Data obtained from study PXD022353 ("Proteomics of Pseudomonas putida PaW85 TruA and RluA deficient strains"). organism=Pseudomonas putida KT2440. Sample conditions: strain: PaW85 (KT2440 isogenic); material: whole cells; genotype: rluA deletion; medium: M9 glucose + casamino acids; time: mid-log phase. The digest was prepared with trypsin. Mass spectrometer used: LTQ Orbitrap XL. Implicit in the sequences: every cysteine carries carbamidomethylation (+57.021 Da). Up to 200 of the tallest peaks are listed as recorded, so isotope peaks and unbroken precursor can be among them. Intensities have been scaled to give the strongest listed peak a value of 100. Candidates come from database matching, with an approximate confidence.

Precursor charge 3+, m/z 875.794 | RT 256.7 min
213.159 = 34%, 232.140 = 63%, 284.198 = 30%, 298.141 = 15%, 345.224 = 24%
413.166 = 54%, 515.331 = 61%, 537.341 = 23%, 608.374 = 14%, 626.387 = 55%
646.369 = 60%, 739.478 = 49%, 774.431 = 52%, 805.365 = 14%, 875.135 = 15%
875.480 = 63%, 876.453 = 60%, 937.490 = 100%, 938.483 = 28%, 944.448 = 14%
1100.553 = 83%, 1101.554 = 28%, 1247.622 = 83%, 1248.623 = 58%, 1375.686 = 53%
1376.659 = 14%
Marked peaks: 213.159 b2+, 232.140 y2+, 284.198 b3+, 298.141 internal PAE, 345.224 y3+, 413.166 internal PAED, 515.331 y5+, 537.341 b6-H2O+, 608.374 b7-H2O+, 626.387 b7+, 646.369 y6+, 739.478 b8+, 774.431 y7+, 937.490 y8+, 1100.553 y9+, 1101.554 y9+ iso1, 1247.622 y10+, 1248.623 y10+ iso1, 1375.686 y11+
Matches:
- VLALASALPAEDVQFYYQMGLIGR	0.99
Modifications: none; Elemental formula: C121H189N29O34S; Explained intensity: 82%; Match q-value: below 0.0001; Protein: DNA polymerase III subunit gamma/tau (dnaX, Q88F30); Location: 312-335; Taxon: Pseudomonas putida; Neutral mass: 2624.360 Da; Order taken from the database: V1-L2, L4-A7, P9-V13, G20-L21, G23-R24